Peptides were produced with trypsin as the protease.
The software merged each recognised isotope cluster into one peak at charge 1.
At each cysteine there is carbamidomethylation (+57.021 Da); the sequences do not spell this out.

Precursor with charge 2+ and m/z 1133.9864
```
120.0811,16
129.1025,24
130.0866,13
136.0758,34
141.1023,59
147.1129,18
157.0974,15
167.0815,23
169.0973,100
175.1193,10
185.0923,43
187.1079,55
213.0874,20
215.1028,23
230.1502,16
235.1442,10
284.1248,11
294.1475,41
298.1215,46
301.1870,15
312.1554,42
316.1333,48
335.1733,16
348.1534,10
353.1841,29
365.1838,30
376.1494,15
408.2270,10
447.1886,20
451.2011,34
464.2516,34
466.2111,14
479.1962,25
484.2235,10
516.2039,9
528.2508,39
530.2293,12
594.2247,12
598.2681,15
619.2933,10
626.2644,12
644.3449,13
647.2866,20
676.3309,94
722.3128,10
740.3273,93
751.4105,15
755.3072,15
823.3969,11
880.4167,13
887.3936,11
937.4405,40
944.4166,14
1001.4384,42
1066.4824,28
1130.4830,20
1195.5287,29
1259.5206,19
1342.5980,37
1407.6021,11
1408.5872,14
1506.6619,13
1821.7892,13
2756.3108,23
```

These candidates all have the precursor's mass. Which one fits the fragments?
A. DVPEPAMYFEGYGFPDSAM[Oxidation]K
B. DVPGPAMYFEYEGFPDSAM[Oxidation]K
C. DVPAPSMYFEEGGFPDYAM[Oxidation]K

C, peptide DVPAPSMYFEEGGFPDYAM[Oxidation]K. Looking at matched b and y ions, we get 6 for A, 5 for B and 12 for C.

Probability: 99%
Peak annotations:
m/z 147.1129: y1
m/z 294.1475: y2
m/z 365.1838: y3
m/z 528.2508: y4
m/z 740.3273: y6
m/z 887.3936: y7
m/z 944.4166: y8
m/z 1001.4384: y9
m/z 1130.4830: y10
m/z 1259.5206: y11
m/z 215.1028: b2
m/z 312.1554: b3
m/z 129.1025: y1-H2O
m/z 130.0866: y1-NH3
m/z 230.1502: y2-CH4SO
m/z 301.1870: y3-CH4SO
m/z 348.1534: y3-NH3
m/z 464.2516: y4-CH4SO
m/z 676.3309: y6-CH4SO
m/z 722.3128: y6-H2O
m/z 823.3969: y7-CH4SO
m/z 880.4167: y8-CH4SO
m/z 937.4405: y9-CH4SO
m/z 1066.4824: y10-CH4SO
m/z 1195.5287: y11-CH4SO
m/z 1342.5980: y12-CH4SO
m/z 187.1079: a2
m/z 298.1215: int PSM-H2O
m/z 316.1333: int PSM
m/z 353.1841: int PAPS
m/z 376.1494: int PDY
m/z 447.1886: int PDYA
m/z 479.1962: int PSMY
m/z 484.2235: int PAPSM
m/z 594.2247: int PDYAM[Oxidation]
m/z 626.2644: int PSMYF
m/z 647.2866: int PAPSMY
m/z 755.3072: int PSMYFE
m/z 120.0811: Imm-F
m/z 136.0758: Imm-Y